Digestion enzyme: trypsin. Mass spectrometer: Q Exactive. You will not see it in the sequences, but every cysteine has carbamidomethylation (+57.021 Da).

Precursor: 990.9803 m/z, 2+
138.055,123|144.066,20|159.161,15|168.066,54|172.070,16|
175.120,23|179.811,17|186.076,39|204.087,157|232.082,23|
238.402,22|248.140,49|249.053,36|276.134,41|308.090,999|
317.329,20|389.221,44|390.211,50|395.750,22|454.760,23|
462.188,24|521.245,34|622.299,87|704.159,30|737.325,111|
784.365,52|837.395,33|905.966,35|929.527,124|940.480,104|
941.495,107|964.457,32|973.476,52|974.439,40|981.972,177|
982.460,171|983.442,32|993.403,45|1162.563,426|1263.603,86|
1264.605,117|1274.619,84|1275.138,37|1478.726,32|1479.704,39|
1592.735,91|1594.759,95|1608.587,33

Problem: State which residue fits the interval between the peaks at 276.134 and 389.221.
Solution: Taking the difference yields 113.087, in agreement with leucine or isoleucine (L/I), residue mass 113.084.

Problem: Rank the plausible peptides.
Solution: QFLNGGTTPTQVDTMTNR - very strong, 99%

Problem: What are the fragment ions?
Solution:
1162.563	y10
981.972	precursor-H2O++
982.460	precursor-NH3++
1264.605	y11 isotope
737.325	y6
1592.735	y15
622.299	y5
1263.603	y11
390.211	y3
248.140	a2
389.221	b3
276.134	b2
521.245	y4
964.457	y8
175.120	y1

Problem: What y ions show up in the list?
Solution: y1, y3, y4, y5, y6, y8, y10, y11 and y15.

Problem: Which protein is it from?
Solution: Putative serine proteinase inhibitor (A0A4D5S348, Ixodes scapularis), residues 213 to 230 (shared; other genes: 1).